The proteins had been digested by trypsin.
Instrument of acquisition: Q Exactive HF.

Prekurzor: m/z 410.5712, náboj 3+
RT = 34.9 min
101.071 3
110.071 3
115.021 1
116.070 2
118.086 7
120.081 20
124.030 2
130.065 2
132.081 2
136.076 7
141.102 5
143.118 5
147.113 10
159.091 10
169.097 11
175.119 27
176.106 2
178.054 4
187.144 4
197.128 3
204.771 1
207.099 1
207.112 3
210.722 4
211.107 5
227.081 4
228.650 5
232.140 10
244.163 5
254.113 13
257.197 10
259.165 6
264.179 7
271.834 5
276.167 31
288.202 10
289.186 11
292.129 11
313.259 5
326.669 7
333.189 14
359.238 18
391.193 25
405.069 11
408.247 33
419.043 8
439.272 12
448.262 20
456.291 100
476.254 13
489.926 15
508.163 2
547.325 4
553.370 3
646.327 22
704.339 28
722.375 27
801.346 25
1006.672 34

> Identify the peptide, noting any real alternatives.
1. IAYQANLPAIR [secure]

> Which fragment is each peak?
y4 456.291; y1 175.119; y3 359.238; b4 476.254; y2 288.202; Imm-Y 136.076; y4^2+ 228.650; Imm-Q 101.071

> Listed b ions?
b4.

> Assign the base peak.
Ion: y4. m/z: 456.291. Corresponds to the last 4 residues (PAIR), charge 1+.